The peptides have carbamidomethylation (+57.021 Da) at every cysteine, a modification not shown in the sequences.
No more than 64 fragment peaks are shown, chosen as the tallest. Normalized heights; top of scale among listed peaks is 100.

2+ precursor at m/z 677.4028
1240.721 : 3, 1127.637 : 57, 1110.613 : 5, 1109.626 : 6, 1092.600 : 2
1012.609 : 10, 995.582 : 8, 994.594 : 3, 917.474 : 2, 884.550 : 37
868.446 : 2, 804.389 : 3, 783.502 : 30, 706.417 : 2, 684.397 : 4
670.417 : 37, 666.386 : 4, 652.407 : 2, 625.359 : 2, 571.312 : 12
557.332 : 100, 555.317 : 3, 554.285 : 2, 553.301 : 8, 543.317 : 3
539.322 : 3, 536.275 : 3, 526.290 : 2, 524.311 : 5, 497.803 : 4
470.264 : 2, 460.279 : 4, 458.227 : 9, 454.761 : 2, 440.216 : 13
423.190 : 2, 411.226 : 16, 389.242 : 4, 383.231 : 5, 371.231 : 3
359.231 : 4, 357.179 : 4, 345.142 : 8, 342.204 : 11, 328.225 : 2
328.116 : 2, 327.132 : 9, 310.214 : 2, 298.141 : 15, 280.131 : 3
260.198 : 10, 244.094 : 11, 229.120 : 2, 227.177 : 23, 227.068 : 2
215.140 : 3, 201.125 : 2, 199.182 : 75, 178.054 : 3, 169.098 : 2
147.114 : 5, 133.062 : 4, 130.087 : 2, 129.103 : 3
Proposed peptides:
  LIDQTLLPAEIK (confident)
PTMs: none
Bonds covered: 11 of 11
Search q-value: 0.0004
Protein: Methylthioribose-1-phosphate isomerase (mtnA, A0A2C9CD35)
Protein positions: 18-29
Peak assignments:
m/z 129.103: y1-H2O
m/z 130.087: y1-NH3
m/z 147.114: y1
m/z 169.098: int(PA)
m/z 199.182: a2
m/z 201.125: int(ID-CO)
m/z 215.140: int(TL)
m/z 227.177: b2
m/z 229.120: int(ID)
m/z 244.094: int(DQ)
m/z 260.198: y2
m/z 280.131: int(PAE-H2O)
m/z 298.141: int(PAE)
m/z 310.214: int(TLL-H2O)
m/z 327.132: int(DQT-H2O)
m/z 328.225: int(TLL)
m/z 342.204: b3
m/z 345.142: int(DQT)
m/z 357.179: int(IDQ)
m/z 371.231: y3-H2O
m/z 389.242: y3
m/z 411.226: int(LPAE)
m/z 458.227: int(IDQT)
m/z 460.279: y4
m/z 470.264: b4
m/z 497.803: y9-H2O++
m/z 539.322: y5-H2O
m/z 543.317: a5
m/z 553.301: b5-H2O
m/z 554.285: b5-NH3
m/z 555.317: y10-H2O++
m/z 557.332: y5
m/z 571.312: b5
m/z 652.407: y6-H2O
m/z 666.386: b6-H2O
m/z 670.417: y6
m/z 684.397: b6
m/z 783.502: y7
m/z 884.550: y8
m/z 994.594: y9-H2O
m/z 995.582: y9-NH3
m/z 1012.609: y9
m/z 1109.626: y10-H2O
m/z 1110.613: y10-NH3
m/z 1127.637: y10
m/z 1240.721: y11

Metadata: organism=Candidatus Kuenenia stuttgartensis. Recorded for this sample: run type: fraction series; strain: CSTR1; material: cell extract; extract: size exclusion fraction F18 (0.5 mL); fraction: F18. Digestion was done with trypsin. Precursors were fragmented using HCD; instrument: Orbitrap Fusion.